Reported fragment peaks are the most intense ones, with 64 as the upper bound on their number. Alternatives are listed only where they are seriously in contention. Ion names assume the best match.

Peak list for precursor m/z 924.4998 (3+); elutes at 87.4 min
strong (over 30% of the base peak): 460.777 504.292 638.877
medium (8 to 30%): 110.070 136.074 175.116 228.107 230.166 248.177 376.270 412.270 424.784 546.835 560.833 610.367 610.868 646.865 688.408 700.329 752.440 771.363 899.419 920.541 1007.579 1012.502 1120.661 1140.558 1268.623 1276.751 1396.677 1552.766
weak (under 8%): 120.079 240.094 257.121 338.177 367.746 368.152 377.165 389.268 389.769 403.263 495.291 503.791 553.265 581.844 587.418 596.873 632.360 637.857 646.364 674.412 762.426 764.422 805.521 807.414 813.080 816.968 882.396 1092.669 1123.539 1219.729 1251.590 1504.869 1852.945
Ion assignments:
| m/z | ion |
|---|---|
| 120.079 | Imm-F |
| 136.074 | Imm-Y |
| 175.116 | y(1) |
| 230.166 | tag ion |
| 257.121 | internal QQ |
| 338.177 | y(2) |
| 367.746 | b(2)++ |
| 403.263 | b(3)++ |
| 460.777 | b(4)++ |
| 495.291 | b(5)-H2O++ |
| 504.292 | b(5)++ |
| 553.265 | y(4) |
| 560.833 | b(6)++ |
| 587.418 | b(1) |
| 610.367 | b(7)++ |
| 610.868 | b(7)++ M+1 |
| 638.877 | b(8)++ |
| 688.408 | b(9)++ |
| 700.329 | y(5) |
| 752.440 | b(10)++ |
| 771.363 | y(6) |
| 805.521 | b(3) |
| 882.396 | y(7)-NH3 |
| 899.419 | y(7) |
| 920.541 | b(4) |
| 1007.579 | b(5) |
| 1012.502 | y(8) |
| 1092.669 | a(6) |
| 1120.661 | b(6) |
| 1123.539 | y(9)-NH3 |
| 1140.558 | y(9) |
| 1219.729 | b(7) |
| 1251.590 | y(10)-NH3 |
| 1268.623 | y(10) |
| 1276.751 | b(8) |
| 1396.677 | y(11) |
| 1552.766 | y(13) |
Proposed peptides:
1) (+229.16)-K(+229.16)FAN(+0.98)SLVGVQQQLQAFNTYR: confident
Calculated monoisotopic mass: 2770.5172 Da | Matched intensity: 74% | Bond coverage: 18 of 19 | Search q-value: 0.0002 | Protein: Spectrin beta chain, non-erythrocytic 1 (Sptbn1, Q62261) | Residues: 329-348 | Organism: Mus musculus | Precursor neutral mass: 2770.478 Da | Residues whose order the peaks leave open: N17-T18

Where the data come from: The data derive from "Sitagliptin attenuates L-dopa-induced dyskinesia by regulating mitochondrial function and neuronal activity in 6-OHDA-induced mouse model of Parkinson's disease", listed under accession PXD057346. Biological source: Mus musculus. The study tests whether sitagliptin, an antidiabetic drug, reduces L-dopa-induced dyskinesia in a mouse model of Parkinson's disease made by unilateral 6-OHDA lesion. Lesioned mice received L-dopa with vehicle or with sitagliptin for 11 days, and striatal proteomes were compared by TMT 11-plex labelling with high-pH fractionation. Sample conditions: run type: fraction series; material: striatum; mixed conditions: vehicle + L-dopa and sitagliptin + L-dopa; fraction: fraction 03. The sample was digested using trypsin. Acquired on Orbitrap Exploris 240 with HCD.